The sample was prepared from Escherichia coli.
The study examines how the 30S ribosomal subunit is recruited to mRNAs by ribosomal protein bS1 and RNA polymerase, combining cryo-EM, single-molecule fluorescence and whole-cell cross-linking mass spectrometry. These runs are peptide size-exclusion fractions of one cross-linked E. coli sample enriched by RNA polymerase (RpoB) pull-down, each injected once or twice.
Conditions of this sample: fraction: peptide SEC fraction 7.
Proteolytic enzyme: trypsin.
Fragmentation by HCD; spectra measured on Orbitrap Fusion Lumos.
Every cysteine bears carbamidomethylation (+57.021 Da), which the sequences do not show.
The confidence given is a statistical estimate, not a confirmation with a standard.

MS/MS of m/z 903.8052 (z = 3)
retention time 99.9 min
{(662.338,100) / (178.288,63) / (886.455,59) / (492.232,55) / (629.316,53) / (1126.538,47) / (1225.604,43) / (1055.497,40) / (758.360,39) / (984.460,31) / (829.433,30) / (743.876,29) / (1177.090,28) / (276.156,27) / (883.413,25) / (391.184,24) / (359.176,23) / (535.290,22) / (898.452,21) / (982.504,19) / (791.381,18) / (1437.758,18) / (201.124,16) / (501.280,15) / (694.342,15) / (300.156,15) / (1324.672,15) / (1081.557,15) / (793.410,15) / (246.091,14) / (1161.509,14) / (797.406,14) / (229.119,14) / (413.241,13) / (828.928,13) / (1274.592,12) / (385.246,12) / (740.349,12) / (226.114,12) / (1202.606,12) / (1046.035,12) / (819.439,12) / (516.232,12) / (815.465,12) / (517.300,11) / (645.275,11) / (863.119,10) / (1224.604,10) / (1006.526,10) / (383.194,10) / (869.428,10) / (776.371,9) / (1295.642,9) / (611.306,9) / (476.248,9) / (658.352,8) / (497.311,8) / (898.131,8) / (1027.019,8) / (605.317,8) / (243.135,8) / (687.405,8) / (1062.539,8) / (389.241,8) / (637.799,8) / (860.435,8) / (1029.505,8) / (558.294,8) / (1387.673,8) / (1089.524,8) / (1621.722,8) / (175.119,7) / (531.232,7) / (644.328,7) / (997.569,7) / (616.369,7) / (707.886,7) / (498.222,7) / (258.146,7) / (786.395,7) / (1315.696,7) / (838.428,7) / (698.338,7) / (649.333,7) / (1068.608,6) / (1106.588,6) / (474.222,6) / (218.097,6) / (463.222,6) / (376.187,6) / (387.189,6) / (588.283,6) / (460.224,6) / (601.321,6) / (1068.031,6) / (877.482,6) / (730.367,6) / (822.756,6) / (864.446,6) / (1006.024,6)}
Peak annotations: no assignments
Peptide: no peptide assigned